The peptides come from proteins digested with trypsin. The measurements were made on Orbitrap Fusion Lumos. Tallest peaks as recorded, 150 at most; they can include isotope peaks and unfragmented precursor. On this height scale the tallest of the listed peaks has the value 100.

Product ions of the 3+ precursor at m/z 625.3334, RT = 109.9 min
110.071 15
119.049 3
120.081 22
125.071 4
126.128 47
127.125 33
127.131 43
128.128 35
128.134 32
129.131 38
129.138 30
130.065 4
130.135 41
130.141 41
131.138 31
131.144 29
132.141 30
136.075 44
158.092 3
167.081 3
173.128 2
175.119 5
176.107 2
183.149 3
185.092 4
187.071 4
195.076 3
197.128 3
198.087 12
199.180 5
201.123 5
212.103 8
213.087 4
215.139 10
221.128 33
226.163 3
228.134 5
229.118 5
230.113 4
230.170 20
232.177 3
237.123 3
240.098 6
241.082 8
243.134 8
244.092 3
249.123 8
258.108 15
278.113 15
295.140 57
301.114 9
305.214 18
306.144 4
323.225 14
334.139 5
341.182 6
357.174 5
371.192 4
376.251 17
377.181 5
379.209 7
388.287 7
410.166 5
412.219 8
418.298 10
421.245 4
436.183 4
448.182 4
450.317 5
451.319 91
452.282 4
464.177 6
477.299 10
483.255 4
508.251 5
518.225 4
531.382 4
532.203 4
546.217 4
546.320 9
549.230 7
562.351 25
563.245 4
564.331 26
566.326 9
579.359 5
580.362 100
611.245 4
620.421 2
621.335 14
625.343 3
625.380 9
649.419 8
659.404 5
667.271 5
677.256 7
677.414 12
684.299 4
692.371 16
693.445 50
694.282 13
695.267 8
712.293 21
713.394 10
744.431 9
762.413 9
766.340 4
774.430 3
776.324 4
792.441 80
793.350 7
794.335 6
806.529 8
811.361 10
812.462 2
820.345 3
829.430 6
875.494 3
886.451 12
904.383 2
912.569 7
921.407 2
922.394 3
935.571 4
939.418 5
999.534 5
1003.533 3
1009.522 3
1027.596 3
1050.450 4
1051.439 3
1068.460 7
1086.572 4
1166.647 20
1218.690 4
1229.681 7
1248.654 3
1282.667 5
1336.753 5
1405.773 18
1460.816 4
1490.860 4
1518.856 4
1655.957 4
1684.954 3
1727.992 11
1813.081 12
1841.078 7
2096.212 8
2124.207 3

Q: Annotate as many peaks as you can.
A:
120.081	imm F
126.128	reporter ion
127.125	reporter ion
127.131	reporter ion
128.128	reporter ion
128.134	reporter ion
129.131	reporter ion
129.138	reporter ion
130.135	reporter ion
130.141	reporter ion
131.138	reporter ion
131.144	reporter ion
132.141	reporter ion
136.075	imm Y
221.128	a2
226.163	y1 2+
249.123	b2
301.114	int(GEN)
305.214	intact tag
306.144	b3
334.139	int(FGE)
357.174	int(VQE)
371.192	int(QEL)
377.181	int(NYV)
448.182	int(FGEN)
451.319	y1
464.177	int(GENY)
532.203	b5-NH3
549.230	b5
562.351	y2-H2O
580.362	y2
684.299	a6
693.445	y3
694.282	b6-H2O
695.267	b6-NH3
712.293	b6
793.350	b7-H2O
794.335	b7-NH3
806.529	y4
811.361	b7
921.407	b8-H2O
922.394	b8-NH3
935.571	y5
939.418	b8
1050.450	b9-H2O
1051.439	b9-NH3
1068.460	b9

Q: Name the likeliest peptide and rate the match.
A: TFGENYVQELLEK[TMTpro], probability 0.99

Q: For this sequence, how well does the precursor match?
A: Taking 625.3337 as the calculated m/z, the error equals -0.5 ppm.

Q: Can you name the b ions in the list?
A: b2, b3, b5, b6, b7, b8 and b9.

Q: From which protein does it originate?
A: Pyridoxal phosphate homeostasis protein (Plpbp, Q9Z2Y8), residues 64 to 76.